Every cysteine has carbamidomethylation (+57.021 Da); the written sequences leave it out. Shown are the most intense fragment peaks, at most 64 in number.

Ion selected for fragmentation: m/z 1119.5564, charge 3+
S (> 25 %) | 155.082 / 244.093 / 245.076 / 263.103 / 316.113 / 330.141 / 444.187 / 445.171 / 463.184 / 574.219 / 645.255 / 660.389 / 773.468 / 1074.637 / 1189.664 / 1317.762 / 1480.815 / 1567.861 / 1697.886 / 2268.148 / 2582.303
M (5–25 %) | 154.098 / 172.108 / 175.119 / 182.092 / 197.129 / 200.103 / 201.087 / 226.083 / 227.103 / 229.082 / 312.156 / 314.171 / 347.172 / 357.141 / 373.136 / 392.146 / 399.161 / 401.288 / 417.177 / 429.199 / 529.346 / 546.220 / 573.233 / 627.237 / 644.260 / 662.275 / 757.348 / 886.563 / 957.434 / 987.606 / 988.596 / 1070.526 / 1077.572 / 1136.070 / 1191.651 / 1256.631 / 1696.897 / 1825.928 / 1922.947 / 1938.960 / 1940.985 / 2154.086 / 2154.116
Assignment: QAFDEAIAELDTLNEESYKDSTLIMQLLR
How sure: 99%
PTMs: none
Formula: C146H234N36O52S
Monoisotopic mass: 3355.6494 Da
Precursor error: -0.6 ppm
Explained intensity: 81%
Backbone bonds with an ion: 19 of 28
Neutral mass: 3355.647 Da
Peaks accounted for: a2 at 172.11, y1 at 175.12, b2-H2O at 182.09, b2 at 200.10, internal-EA at 201.09, internal-NE-H2O at 226.08, internal-NE at 244.09, internal-DE at 245.08, internal-FD at 263.10, internal-EAI at 314.17, internal-DEA at 316.11, b3 at 347.17, internal-NEE at 373.14, internal-FDE at 392.15, y3 at 401.29, internal-DEAI at 429.20, b4-H2O at 444.19, b4-NH3 at 445.17, internal-AFDE at 463.18, y4 at 529.35, b5-H2O at 573.23, b5-NH3 at 574.22, b6-NH3 at 645.26, y5 at 660.39, b6 at 662.28, b7-H2O at 757.35, y6 at 773.47, y7 at 886.56, b9-H2O at 957.43, y8 at 987.61, b10-H2O at 1070.53, y9 at 1074.64, y18 2+ at 1077.57, y10 at 1189.66, y11 at 1317.76, y12 at 1480.82, y13 at 1567.86, y14 at 1696.90, y14 13C at 1697.89, y15 at 1825.93, y16-NH3 at 1922.95, y18 at 2154.12, y22 at 2582.30

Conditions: Sample details: organism: Carassius carassius. Digested with trypsin. Instrument of acquisition: Q Exactive.